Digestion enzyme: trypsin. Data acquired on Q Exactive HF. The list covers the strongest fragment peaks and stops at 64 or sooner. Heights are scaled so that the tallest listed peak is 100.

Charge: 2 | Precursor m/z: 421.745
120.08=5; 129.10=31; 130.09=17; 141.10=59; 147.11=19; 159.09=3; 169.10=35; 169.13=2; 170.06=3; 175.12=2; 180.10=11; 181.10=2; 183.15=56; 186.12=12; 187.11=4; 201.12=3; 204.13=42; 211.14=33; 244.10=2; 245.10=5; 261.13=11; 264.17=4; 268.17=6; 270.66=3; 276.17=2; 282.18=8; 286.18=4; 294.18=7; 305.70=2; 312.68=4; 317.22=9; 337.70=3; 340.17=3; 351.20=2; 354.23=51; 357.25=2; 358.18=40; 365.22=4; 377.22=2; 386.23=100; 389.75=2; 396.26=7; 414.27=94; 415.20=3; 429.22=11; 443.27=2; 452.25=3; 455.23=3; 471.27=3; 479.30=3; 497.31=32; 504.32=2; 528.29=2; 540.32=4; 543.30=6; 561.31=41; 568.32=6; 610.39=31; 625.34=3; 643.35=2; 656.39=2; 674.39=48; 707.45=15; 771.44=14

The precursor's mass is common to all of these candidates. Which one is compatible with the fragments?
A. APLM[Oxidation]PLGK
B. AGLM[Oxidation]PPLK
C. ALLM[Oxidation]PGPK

Answer: A
For the b and y ions, the match counts are 12 for A, 4 for B and 3 for C.

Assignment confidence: 99%
Matched peaks: y1 (147.11) | y2 (204.13) | y3 (317.22) | y4 (414.27) | y5 (561.31) | y6 (674.39) | y6²⁺ (337.70) | y7 (771.44) | y7²⁺ (386.23) | b2 (169.10) | b3 (282.18) | b4 (429.22) | y1-H2O (129.10) | y1-NH3 (130.09) | y2-H2O (186.12) | y2-NH3 (187.11) | y4-H2O (396.26) | y5-CH4SO (497.31) | y6-CH4SO (610.39) | y6-CH4SO²⁺ (305.70) | y7-CH4SO (707.45) | y7-CH4SO²⁺ (354.23) | b3-H2O (264.17) | b4-CH4SO (365.22) | a2 (141.10) | prec-CH4SO²⁺ (389.75) | internal PL-CO (183.15) | internal PL (211.14) | internal M[Oxidation]P (245.10) | internal LM[Oxidation] (261.13) | internal PLG (268.17) | internal PLM[Oxidation] (358.18) | internal M[Oxidation]PLG (415.20) | internal LM[Oxidation]PL (471.27) | internal PLM[Oxidation]PL (568.32) | internal PLM[Oxidation]PLG (625.34)